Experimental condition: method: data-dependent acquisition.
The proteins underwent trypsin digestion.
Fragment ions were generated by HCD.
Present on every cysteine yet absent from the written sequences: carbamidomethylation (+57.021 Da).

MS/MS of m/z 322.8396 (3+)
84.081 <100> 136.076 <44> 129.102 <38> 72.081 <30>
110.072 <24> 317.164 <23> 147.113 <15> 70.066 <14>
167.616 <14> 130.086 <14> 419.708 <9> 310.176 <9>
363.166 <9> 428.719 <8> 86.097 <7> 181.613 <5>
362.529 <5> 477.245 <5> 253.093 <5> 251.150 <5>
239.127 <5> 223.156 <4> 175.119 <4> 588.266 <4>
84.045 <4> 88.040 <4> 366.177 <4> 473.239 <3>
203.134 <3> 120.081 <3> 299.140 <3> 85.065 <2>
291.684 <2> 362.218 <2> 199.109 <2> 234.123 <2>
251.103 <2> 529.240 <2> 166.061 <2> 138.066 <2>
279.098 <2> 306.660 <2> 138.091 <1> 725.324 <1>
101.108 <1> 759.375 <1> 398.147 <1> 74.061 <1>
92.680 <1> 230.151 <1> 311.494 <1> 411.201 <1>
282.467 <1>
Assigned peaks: {"147.113": "y1 +K", "74.061": "y1++", "310.176": "y2 +Y", "473.239": "y3 +Y", "588.266": "y4 +D", "725.324": "y5 +H", "363.166": "y5++", "419.708": "y6++ +L", "129.102": "y1-H2O", "130.086": "y1-NH3", "362.218": "b3-NH3", "181.613": "b3-NH3++", "477.245": "b4-NH3", "239.127": "b4-NH3++", "101.108": "a1", "317.164": "prec-NH3+++", "366.177": "int LHD", "529.240": "int LHDY", "84.081": "imm K-NH3", "86.097": "imm L/I", "88.040": "imm D", "110.072": "imm H", "136.076": "imm Y"}
ID: KLHDYYK
Confidence in the match: confident, 99%
Formula: C46H67N11O12; Error: -0.1 ppm; Precursor neutral mass: 965.497 Da; Residues the ladder does not order: none